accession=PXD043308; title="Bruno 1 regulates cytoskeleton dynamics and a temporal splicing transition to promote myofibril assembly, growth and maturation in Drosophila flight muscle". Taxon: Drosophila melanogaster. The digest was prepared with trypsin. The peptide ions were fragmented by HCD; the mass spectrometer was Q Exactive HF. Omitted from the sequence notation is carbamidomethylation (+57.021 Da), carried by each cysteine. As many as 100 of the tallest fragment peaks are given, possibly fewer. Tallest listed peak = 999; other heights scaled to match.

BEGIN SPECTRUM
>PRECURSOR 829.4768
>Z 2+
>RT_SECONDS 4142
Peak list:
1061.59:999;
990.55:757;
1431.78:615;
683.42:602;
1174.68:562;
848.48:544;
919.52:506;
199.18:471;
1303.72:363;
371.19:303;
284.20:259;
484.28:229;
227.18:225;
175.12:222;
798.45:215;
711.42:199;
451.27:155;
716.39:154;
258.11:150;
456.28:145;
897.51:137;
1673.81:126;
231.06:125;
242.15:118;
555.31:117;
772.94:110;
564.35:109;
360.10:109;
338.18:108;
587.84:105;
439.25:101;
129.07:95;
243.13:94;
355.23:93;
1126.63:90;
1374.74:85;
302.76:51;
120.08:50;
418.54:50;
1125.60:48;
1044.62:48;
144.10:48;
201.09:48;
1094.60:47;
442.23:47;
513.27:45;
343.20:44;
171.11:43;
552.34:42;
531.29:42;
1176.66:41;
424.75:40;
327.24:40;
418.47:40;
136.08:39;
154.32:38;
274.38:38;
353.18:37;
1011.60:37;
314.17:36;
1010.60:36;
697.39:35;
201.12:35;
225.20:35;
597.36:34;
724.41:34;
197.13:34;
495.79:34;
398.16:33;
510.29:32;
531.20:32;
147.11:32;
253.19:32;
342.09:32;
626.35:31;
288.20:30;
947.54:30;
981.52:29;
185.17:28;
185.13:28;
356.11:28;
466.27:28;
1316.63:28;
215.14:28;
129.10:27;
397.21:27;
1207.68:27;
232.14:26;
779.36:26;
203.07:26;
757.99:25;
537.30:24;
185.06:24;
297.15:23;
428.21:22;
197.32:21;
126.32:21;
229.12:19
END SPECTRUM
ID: ILGAELAAAHFILYR, almost certain
Mods: none | Molecular formula: C79H124N20O19 | Calculated monoisotopic mass: 1656.9352 Da | Precursor error: +2.3 ppm | Explained intensity: 71% | Cleavages seen: 14 of 14 | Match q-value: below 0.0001 | Source protein: Distal membrane arm assembly component 2 (Dmac2, Q9VPC1) | Precursor neutral mass: 1656.939 Da | Stretches of unproven order: none
Matched peaks: 1061.59 is y9, 990.55 is y8, 1431.78 is y13, 1174.68 is y10, 848.48 is y6, 919.52 is y7, 199.18 is a2, 1303.72 is y11, 371.19 is int(LGAE), 284.20 is b3, 484.28 is b5, 227.18 is b2, 175.12 is y1, 711.42 is y5, 451.27 is y3, 716.39 is y13++, 258.11 is int(GAE), 456.28 is a5, 242.15 is int(LGA), 772.94 is y14++, 564.35 is y4, 338.18 is y2, 587.84 is y10++, 129.07 is int(GA), 243.13 is int(EL), 355.23 is b4, 120.08 is immonium F, 201.09 is int(AE), 1094.60 is b11, 171.11 is int(LG), 531.29 is y9++, 327.24 is a4, 136.08 is immonium Y, 314.17 is int(AEL), 597.36 is b6, 947.54 is b10, 185.13 is int(LA), 215.14 is int(EL-CO), 1207.68 is b12, 537.30 is int(FILY)